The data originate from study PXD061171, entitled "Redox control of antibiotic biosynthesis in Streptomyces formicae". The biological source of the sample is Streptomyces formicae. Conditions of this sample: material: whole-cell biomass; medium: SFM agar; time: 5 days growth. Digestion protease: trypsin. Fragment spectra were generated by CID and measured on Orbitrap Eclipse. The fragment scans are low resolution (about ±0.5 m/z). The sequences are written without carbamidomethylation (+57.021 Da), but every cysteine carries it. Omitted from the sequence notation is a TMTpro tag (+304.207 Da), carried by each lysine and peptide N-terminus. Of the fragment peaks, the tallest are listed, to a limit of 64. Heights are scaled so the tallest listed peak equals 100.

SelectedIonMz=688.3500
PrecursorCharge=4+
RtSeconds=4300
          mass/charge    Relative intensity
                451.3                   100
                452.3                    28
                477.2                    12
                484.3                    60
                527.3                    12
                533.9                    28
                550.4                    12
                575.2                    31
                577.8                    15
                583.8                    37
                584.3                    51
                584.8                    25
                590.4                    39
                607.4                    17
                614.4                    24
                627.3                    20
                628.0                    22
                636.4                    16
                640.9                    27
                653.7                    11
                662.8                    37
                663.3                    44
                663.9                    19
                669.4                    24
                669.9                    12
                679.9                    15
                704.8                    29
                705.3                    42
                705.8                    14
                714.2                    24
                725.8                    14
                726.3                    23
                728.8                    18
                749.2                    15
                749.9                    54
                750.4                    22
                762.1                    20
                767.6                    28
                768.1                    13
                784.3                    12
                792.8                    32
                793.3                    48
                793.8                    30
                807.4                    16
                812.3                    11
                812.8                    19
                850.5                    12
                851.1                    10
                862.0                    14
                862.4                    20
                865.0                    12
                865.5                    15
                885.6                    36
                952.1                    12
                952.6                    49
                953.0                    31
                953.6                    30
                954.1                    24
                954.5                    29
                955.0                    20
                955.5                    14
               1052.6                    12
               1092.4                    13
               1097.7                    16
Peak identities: 451.3 (y1 +K) | 550.4 (y2 +V) | 607.4 (y3 +G) | 583.8 (y9^2) | 663.3 (y11^2 +AS) | 477.2 (b2 +DG) | 1052.6 (b7) | 749.9 (b12^2) | 793.3 (b13^2 +S) | 865.0 (b15^2 +GS) | 452.3 (y1+i)
Proposed peptide: DGTPDYVTDSAASGSGWATGVK
Match confidence: probable, 90%
Alternatives: -
Modifications: only the fixed ones
Molecular formula: C107[13C]14H186N26[15N]4O42
Share of listed intensity explained: 24%
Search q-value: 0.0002
Protein: Alkaline phosphatase (KY5_4199c, A0A291QCJ4)
Neutral mass: 2749.371 Da
Residues whose order the peaks leave open: D1-G2, T3-V7, T8-A11, G14-S15, G16-T19